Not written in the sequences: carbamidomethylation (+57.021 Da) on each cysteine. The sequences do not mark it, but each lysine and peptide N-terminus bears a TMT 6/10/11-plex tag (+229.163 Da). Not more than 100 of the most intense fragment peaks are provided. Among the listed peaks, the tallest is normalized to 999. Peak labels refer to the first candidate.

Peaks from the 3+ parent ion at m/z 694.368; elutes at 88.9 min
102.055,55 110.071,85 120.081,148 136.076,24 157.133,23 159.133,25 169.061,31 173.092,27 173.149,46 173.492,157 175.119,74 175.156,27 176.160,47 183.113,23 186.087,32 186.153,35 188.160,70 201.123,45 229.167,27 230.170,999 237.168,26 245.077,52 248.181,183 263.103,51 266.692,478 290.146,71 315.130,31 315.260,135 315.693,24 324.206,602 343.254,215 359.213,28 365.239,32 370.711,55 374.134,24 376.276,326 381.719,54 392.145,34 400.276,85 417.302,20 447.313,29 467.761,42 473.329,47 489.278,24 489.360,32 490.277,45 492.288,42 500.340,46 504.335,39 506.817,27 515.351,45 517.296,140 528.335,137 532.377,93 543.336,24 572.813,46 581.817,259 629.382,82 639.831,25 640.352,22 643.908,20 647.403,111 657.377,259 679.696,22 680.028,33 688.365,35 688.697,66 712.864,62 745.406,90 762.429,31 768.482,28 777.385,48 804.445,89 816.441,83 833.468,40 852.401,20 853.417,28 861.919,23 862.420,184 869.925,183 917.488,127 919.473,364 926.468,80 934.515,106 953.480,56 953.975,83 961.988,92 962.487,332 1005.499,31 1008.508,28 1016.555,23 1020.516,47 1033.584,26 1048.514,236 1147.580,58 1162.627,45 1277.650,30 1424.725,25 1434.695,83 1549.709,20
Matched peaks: 102.06 [imm. E] | 120.08 [imm. F] | 173.09 [internal TA] | 183.11 [internal VT-H2O] | 186.09 [internal GQ] | 201.12 [internal VT] | 230.17 [whole tag] | 245.08 [internal DE] | 263.10 [internal FD] | 266.69 [y2^2] | 315.13 [internal GQE] | 315.26 [a1] | 315.69 [y3-NH3^2] | 324.21 [y3^2] | 343.25 [b1] | 374.13 [internal EFD-H2O] | 376.28 [y1] | 381.72 [y4^2] | 392.15 [internal EFD] | 400.28 [b2] | 467.76 [y6^2] | 500.34 [a3] | 515.35 [y2-NH3] | 517.30 [y7^2] | 528.34 [b3] | 532.38 [y2] | 572.81 [y8-H2O^2] | 581.82 [y8^2] | 629.38 [a4] | 640.35 [b4-NH3] | 647.40 [y3] | 657.38 [b4] | 688.37 [parent-H2O^3] | 688.70 [parent-NH3^3] | 712.86 [y10^2] | 745.41 [y4-NH3] | 762.43 [y4] | 777.39 [y11^2] | 804.45 [b5] | 816.44 [y5-NH3] | 833.47 [y5] | 853.42 [b13^2] | 869.93 [y13^2] | 917.49 [y6-NH3] | 919.47 [b6] | 934.52 [y6] | 1016.56 [y7-NH3] | 1020.52 [a7] | 1033.58 [y7] | 1048.51 [b7] | 1147.58 [b8] | 1162.63 [y8] | 1277.65 [y9] | 1424.73 [y10] | 1434.70 [b11] | 1549.71 [b12]
Possible peptides:
1) LGQEFDEVTADDRK (prob. 0.99)
Modifications: only the fixed ones
Calculated monoisotopic mass: 2080.0842 Da
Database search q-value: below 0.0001
Order not shown by the fragments: none

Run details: Taxon: Sus scrofa domesticus. The sample: strain: Large White; material: myocardial tissue. Proteins were digested with trypsin. The peptide ions were fragmented by HCD; the mass spectrometer was Orbitrap Fusion.